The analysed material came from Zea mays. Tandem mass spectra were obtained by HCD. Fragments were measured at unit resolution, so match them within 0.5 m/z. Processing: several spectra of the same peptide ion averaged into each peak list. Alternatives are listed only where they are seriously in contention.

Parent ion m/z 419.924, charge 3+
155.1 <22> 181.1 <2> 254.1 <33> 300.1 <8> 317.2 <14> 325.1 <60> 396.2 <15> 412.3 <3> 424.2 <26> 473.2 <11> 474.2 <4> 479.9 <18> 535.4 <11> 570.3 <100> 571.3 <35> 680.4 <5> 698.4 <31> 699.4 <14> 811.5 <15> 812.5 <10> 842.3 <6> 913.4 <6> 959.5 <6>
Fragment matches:
317.2,y3 +AVK
473.2,y5 +GV
570.3,y6 +P
698.4,y7 +K
811.5,y8 +L
479.9,y9++ +F
300.1,b3 +VAE
842.3,b8
680.4,y7-H2O
535.4,y10-H2O++
474.2,y5 13C
571.3,y6 13C
699.4,y7 13C
812.5,y8 13C
Top candidate: VAEFLKPGVAVK - very strong, 99%
Molecular formula: C60H100N14O15; Calculated monoisotopic mass: 1256.7493 Da; Matched intensity: 62%; Cleavages seen: 7 of 11